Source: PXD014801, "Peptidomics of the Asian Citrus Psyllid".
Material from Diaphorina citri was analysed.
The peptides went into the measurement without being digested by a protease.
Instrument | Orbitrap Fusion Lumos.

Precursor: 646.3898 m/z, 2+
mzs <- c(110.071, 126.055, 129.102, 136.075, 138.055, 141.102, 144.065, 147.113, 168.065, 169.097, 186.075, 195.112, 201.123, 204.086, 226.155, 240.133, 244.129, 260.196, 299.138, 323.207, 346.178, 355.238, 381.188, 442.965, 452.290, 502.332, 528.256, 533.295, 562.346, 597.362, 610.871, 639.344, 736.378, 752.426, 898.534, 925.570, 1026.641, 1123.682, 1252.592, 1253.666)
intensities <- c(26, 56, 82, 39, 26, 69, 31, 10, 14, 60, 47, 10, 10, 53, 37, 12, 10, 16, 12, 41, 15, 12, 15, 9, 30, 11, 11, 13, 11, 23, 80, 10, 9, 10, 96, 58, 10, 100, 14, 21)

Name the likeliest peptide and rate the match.
APPKPALDNKLK
Certainty: 99%
Other candidates: n/a

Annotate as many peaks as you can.
* 147.113 = y1
* 260.196 = y2
* 502.332 = y4
* 898.534 = y8
* 1123.682 = y10
* 562.346 = y10++
* 610.871 = y11++
* 169.097 = b2
* 129.102 = y1-H2O
* 141.102 = a2
* 323.207 = internal PPK
* 639.344 = internal PALDNK

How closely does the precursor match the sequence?
Since the calculated m/z is 646.3903, the error works out to -0.7 ppm.

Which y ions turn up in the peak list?
y1, y2, y4, y8, y10 and y11.

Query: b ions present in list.
b2.

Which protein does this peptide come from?
Basic salivary proline-rich protein 2 isoform X1 (LOC103505049, A0A1S3CTV3), residues 53 to 64.